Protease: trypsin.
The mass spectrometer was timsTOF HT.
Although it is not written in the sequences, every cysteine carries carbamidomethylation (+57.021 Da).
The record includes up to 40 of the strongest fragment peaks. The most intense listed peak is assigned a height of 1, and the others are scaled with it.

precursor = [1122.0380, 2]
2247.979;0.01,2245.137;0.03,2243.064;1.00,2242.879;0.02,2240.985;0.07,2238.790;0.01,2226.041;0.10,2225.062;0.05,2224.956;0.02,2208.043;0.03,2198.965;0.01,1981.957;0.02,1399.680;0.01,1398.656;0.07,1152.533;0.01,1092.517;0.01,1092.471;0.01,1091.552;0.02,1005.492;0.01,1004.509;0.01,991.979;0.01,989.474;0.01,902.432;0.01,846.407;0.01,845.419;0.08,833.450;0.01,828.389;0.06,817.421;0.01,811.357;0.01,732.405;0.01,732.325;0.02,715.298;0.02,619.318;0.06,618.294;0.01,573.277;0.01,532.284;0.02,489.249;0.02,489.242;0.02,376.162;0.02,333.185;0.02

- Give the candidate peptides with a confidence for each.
  FNNIENIGSYSNGTLSQATGR 99%

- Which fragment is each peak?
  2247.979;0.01 none,2245.137;0.03 none,2243.064;1.00 precursor,2242.879;0.02 none,2240.985;0.07 none,2238.790;0.01 none,2226.041;0.10 none,2225.062;0.05 none,2224.956;0.02 none,2208.043;0.03 none,2198.965;0.01 none,1981.957;0.02 y19,1399.680;0.01 none,1398.656;0.07 y14,1152.533;0.01 b10,1092.517;0.01 none,1092.471;0.01 none,1091.552;0.02 y11,1005.492;0.01 none,1004.509;0.01 y10,991.979;0.01 none,989.474;0.01 b9,902.432;0.01 b8,846.407;0.01 none,845.419;0.08 b7,833.450;0.01 y8,828.389;0.06 b7-NH3,817.421;0.01 a7,811.357;0.01 none,732.405;0.01 y7,732.325;0.02 b6,715.298;0.02 b6-NH3,619.318;0.06 y6,618.294;0.01 b5,573.277;0.01 none,532.284;0.02 y5,489.249;0.02 none,489.242;0.02 b4,376.162;0.02 b3,333.185;0.02 y3

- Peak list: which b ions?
  b3, b4, b5, b6, b7, b8, b9 and b10.

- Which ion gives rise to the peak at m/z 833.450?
  m/z 833.450 corresponds to y8, i.e. the last 8 residues (TLSQATGR), charge 1+.

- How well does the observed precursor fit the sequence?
  The computed m/z is 1122.0380; the error is therefore 0.0 ppm.